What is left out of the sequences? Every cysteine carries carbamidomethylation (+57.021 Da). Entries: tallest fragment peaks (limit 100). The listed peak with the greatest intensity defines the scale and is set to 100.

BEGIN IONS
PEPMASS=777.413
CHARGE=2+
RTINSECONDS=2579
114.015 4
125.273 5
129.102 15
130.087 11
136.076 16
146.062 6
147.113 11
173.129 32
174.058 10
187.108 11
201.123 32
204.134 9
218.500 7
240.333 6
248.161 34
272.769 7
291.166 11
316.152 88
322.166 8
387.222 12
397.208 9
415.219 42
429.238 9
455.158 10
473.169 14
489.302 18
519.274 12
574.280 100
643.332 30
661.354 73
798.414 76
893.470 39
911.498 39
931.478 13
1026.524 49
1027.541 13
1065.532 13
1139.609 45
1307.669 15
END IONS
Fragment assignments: 147.113: y1 +K | 248.161: y2 +T | 489.302: y4 +QI | 661.354: y6 +GN[Deamidated] | 798.414: y7 +H | 911.498: y8 +L | 1026.524: y9 +D | 1139.609: y10 +L | 201.123: b2 +SL | 316.152: b3 +D | 415.219: b4 +V | 643.332: b6 +LD | 893.470: b8 +LH | 1065.532: b10 +GN[Deamidated] | 129.102: y1-H2O | 130.087: y1-NH3 | 397.208: b4-H2O | 173.129: a2 | 387.222: a4
ID: SLDVLDLHGN[Deamidated]QITK, probability 99%
Modified residues: deamidation on N10
Chemical formula: C67H112N18O24
Theoretical neutral mass: 1552.8097 Da
Explained intensity: 70%
Source protein: Leucine-rich repeat-containing protein 49 (LRRC49, Q8IUZ0)
Location: 179-192
Measured neutral mass: 1552.811 Da
Order taken from the database: S1-L2, G9-N10, Q11-I12

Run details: Species sampled: Homo sapiens. The digest was prepared with trypsin. Dissociation method: HCD.